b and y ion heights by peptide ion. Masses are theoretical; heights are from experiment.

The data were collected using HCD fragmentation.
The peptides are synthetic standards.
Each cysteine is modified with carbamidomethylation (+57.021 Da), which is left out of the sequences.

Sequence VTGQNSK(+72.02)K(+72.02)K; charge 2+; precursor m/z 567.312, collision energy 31
147.11	869	y(1)
201.12	536	b(2)
258.14	100	b(3)
347.23	184	y(2)
386.20	52	b(4)
394.20	22	b(7)++
467.25	101	y(7)++
500.25	41	b(5)
547.34	97	y(3)
587.28	143	b(6)
634.38	307	y(4)
748.42	277	y(5)
787.39	23	b(7)
876.48	245	y(6)
933.50	999	y(7)
1034.55	129	y(8)

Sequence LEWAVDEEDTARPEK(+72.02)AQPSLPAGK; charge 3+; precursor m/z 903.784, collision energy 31
147.11	261	y(1)
204.13	506	y(2)
243.13	647	b(2)
275.17	16	y(3)
372.22	999	y(4)
399.23	513	y(8)++
429.21	257	b(3)
500.25	732	b(4)
599.32	300	b(5)
599.33	300	y(11)++
647.85	62	y(12)++
669.39	360	y(7)
725.90	34	y(13)++
761.42	205	y(14)++
797.45	34	y(8)
843.39	10	b(7)
998.50	253	y(18)++
1056.02	793	y(19)++
1068.60	122	y(10)
1105.55	112	y(20)++
1141.07	229	y(21)++
1169.56	69	b(20)++
1234.11	307	y(22)++

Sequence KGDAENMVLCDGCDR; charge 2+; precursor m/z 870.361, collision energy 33
175.12	856	y(1)
301.15	197	b(3)
501.23	302	b(5)
507.20	992	y(4)
622.22	264	y(5)
746.31	227	b(7)
782.26	579	y(6)
845.38	288	b(8)
895.34	999	y(7)
994.41	747	y(8)
1125.45	576	y(9)
1233.52	196	b(11)
1239.49	610	y(10)
1368.53	362	y(11)
1439.57	264	y(12)
1554.60	121	y(13)
1565.60	138	b(14)
1611.62	400	y(14)

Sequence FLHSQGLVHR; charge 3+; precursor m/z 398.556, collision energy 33
156.59	113	y(2)++
175.12	999	y(1)
206.13	108	y(3)++
312.18	695	y(2)
355.21	46	y(6)++
398.22	141	b(3)
411.25	616	y(3)
467.25	73	y(8)++
524.33	98	y(4)
581.35	269	y(5)
670.33	145	b(6)
709.41	137	y(6)
796.44	426	y(7)

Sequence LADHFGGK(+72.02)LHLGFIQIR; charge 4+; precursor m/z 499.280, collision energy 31
144.61	32	y(2)++
175.12	552	y(1)
185.13	215	b(2)
208.63	19	y(3)++
288.20	211	y(2)
300.16	110	b(3)
416.26	583	y(3)
423.76	68	y(7)++
437.21	133	b(4)
449.72	16	b(8)++
492.29	255	y(8)++
529.35	178	y(4)
565.65	454	y(14)+++
574.80	213	b(10)++
584.28	35	b(5)
607.33	131	b(16)+++
627.68	715	y(16)+++
648.89	60	y(10)++
659.85	210	b(12)++
676.41	393	y(5)
677.40	346	y(11)++
705.91	870	y(12)++
733.38	357	b(13)++
733.44	961	y(6)
779.45	999	y(13)++
846.52	898	y(7)
847.98	47	y(14)++
898.44	212	b(8)
983.58	192	y(8)
1011.53	22	b(9)
1096.66	51	y(9)

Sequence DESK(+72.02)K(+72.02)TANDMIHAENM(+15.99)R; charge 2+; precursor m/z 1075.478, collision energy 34
175.12	618	y(1)
245.08	588	b(2)
322.15	101	y(2)
332.11	127	b(3)
436.20	309	y(3)
532.22	227	b(4)
565.24	346	y(4)
636.28	500	y(5)
732.34	279	b(5)
773.34	999	y(6)
809.87	171	y(13)++
833.39	68	b(6)
886.42	441	y(7)
904.43	79	b(7)
953.44	612	y(15)++
1017.46	402	y(8)
1018.47	130	b(8)
1132.49	290	y(9)
1133.50	261	b(9)
1246.53	409	y(10)
1317.57	340	y(11)
1418.62	607	y(12)
1514.68	155	b(12)
1618.73	187	y(13)

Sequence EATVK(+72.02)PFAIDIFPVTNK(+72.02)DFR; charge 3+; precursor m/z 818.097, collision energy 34
175.12	131	y(1)
201.09	23	b(2)
219.11	15	y(3)++
302.13	27	b(3)
322.19	267	y(2)
401.20	34	b(4)
437.21	24	y(3)
524.77	106	y(8)++
598.31	45	y(9)++
601.32	97	b(5)
751.37	79	y(5)
804.43	20	y(13)++
845.44	40	b(7)
852.42	252	y(6)
916.48	67	b(8)
951.49	146	y(7)
1029.56	21	b(9)
1048.54	999	y(8)
1144.59	59	b(10)
1195.61	181	y(9)
1308.69	40	y(10)
1423.72	49	y(11)
1536.81	18	y(12)

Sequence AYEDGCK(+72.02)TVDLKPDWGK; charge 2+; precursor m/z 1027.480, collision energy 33
147.11	56	y(1)
204.13	120	y(2)
235.11	170	b(2)
364.15	50	b(3)
390.21	355	y(3)
479.18	30	b(4)
505.24	72	y(4)
536.20	32	b(5)
602.29	999	y(5)
679.87	13	y(11)++
730.39	227	y(6)
788.40	17	y(13)++
843.47	211	y(7)
958.50	239	y(8)
1057.57	158	y(9)
1158.62	248	y(10)
1358.73	128	y(11)
1575.78	25	y(13)

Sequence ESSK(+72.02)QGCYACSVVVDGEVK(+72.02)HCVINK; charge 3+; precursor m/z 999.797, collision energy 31
147.11	748	y(1)
217.08	267	b(2)
261.16	687	y(2)
374.24	999	y(3)
504.23	236	b(4)
632.29	197	b(5)
784.91	91	y(13)++
834.44	207	y(14)++
1083.44	99	b(9)
1255.65	141	y(10)
1426.14	250	b(24)++

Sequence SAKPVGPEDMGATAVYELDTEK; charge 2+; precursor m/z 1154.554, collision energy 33
147.11	489	y(1)
377.20	655	y(3)
384.22	273	b(4)
483.29	454	b(5)
492.23	561	y(4)
605.31	484	y(5)
734.36	366	y(6)
897.42	999	y(7)
913.41	235	y(17)++
996.49	393	y(8)
1011.47	829	y(19)++
1012.48	368	b(10)
1067.53	584	y(9)
1168.57	501	y(10)
1239.61	333	y(11)
1296.63	396	y(12)
1427.67	264	y(13)
1542.70	266	y(14)
1768.79	392	y(16)
1825.82	393	y(17)

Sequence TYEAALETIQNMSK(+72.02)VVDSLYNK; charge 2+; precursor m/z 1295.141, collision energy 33
147.11	215	y(1)
261.16	747	y(2)
265.12	861	b(2)
394.16	710	b(3)
424.22	781	y(3)
465.20	549	b(4)
536.24	577	b(5)
537.30	261	y(4)
624.34	843	y(5)
649.32	340	b(6)
739.36	927	y(6)
778.36	217	b(7)
838.43	999	y(7)
879.41	121	b(8)
937.50	630	y(8)
1137.61	283	y(9)
1224.65	504	y(10)
1355.69	312	y(11)
1469.73	460	y(12)
1597.79	375	y(13)
1710.87	281	y(14)
1811.92	208	y(15)
1940.96	184	y(16)

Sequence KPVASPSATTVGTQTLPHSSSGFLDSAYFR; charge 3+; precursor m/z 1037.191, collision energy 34
175.12	570	y(1)
226.15	122	b(2)
242.15	219	b(5)++
325.22	205	b(3)
396.26	196	b(4)
483.29	253	b(5)
643.32	416	y(5)
737.34	226	y(13)++
785.87	333	y(14)++
1249.58	261	y(11)
1336.62	480	y(12)
1539.84	211	b(16)
1570.73	999	y(14)

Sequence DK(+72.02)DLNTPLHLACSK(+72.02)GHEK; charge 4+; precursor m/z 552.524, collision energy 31
147.11	457	y(1)
207.11	138	y(3)++
253.13	130	y(6)+++
276.16	122	y(2)
316.15	999	b(2)
335.68	6	y(5)++
379.20	82	y(6)++
413.21	99	y(3)
428.71	9	b(7)++
431.18	853	b(3)
470.24	596	y(4)
494.73	20	y(8)++
517.26	69	y(13)+++
544.26	683	b(4)
551.27	93	y(9)++
631.32	100	y(16)+++
644.65	118	b(16)+++
658.30	197	b(5)
670.35	145	y(5)
724.87	106	y(12)++
757.38	568	y(6)
759.35	121	b(6)
888.96	74	y(15)++
1219.63	19	b(10)
1290.67	38	b(11)